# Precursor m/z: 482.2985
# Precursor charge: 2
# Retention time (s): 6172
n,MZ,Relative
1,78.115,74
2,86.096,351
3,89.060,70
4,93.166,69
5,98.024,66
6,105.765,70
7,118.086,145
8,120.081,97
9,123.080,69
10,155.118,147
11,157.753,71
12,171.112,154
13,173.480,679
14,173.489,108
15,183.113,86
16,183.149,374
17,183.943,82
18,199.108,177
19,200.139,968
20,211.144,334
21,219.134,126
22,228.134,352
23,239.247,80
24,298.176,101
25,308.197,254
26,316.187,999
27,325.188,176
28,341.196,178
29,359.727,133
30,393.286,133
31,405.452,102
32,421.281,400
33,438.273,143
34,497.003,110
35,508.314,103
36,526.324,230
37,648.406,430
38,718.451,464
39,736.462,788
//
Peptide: NLPLPIPTV, probability 99%
Mods: none; Monoisotopic mass: 962.5801 Da; Precursor error: +2.5 ppm; Bonds covered: 6 of 8; From protein: Vacuolar protein sorting-associated protein 37A (VPS37A, Q8NEZ2); Species: Homo sapiens; Measured neutral mass: 962.582 Da
Fragment assignments: 118.086 = y1, 219.134 = y2, 316.187 = y3, 526.324 = y5, 736.462 = y7, 228.134 = b2, 325.188 = b3, 438.273 = b4, 648.406 = b6, 298.176 = y3-H2O, 508.314 = y5-H2O, 718.451 = y7-H2O, 200.139 = a2, 171.112 = int. PT-CO, 183.149 = int. LP-CO, 199.108 = int. PT, 211.144 = int. LP, 308.197 = int. PLP, 421.281 = int. LPLP, 86.096 = immonium L/I

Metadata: organism=Homo sapiens. The sample: run type: fraction series; strain: SK-N-MC expressing HLA-A*02:01; material: cells; health: Ewing sarcoma; treatment: untreated; extract: HLA class I peptides (bb7.2 immunoprecipitation); fraction: 3. Prep note: protease digestion skipped. The experiment used Orbitrap Fusion as its mass spectrometer.